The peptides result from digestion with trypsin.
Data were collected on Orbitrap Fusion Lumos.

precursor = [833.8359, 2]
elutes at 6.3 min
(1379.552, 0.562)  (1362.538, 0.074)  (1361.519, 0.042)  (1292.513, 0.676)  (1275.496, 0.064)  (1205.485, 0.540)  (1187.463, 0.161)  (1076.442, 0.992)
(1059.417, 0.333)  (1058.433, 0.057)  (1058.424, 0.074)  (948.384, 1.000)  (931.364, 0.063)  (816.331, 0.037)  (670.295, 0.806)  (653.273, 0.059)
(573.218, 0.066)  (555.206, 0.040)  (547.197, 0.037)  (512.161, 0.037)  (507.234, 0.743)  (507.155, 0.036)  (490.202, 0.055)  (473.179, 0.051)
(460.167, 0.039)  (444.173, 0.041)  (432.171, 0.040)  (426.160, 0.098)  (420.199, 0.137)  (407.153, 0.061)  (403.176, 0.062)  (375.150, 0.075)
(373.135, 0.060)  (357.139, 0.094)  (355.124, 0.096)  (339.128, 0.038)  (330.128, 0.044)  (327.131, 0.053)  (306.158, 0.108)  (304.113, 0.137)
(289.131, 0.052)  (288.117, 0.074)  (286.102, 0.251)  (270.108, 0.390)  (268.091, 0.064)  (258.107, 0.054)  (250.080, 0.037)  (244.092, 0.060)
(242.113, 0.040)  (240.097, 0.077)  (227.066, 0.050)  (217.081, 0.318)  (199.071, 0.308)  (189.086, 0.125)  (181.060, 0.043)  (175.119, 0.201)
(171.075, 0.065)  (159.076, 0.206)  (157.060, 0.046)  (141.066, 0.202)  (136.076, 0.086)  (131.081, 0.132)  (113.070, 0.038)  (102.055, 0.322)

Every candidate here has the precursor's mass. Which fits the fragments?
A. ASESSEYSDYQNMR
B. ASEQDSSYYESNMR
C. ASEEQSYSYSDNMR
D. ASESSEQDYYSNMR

Selected: D, ASESSEQDYYSNMR.

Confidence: secure
Annotation: 175.119: y1+, 306.158: y2+, 420.199: y3+, 507.234: y4+, 670.295: y5+, 948.384: y7+, 1076.442: y8+, 1205.485: y9+, 1292.513: y10+, 1379.552: y11+, 159.076: b2+, 288.117: b3+, 375.150: b4+, 1361.519: b12+, 289.131: y2-NH3+, 403.176: y3-NH3+, 490.202: y4-NH3+, 653.273: y5-NH3+, 816.331: y6-NH3+, 931.364: y7-NH3+, 1058.433: y8-H2O+, 1059.417: y8-NH3+, 1187.463: y9-H2O+, 1275.496: y10-NH3+, 1362.538: y11-NH3+, 141.066: b2-H2O+, 270.108: b3-H2O+, 357.139: b4-H2O+, 444.173: b5-H2O+, 573.218: b6-H2O+, 131.081: a2+, 189.086: int SE-CO, 199.071: int SE-H2O, 217.081: int SE, 240.097: int EQ-H2O, 244.092: int QD, 258.107: int EQ, 286.102: int SES-H2O, 304.113: int SES, 327.131: int YY, 355.124: int EQD-H2O, 373.135: int EQD, 407.153: int QDY, 432.171: int SSEQ, 460.167: int SEQD, 102.055: immonium E, 136.076: immonium Y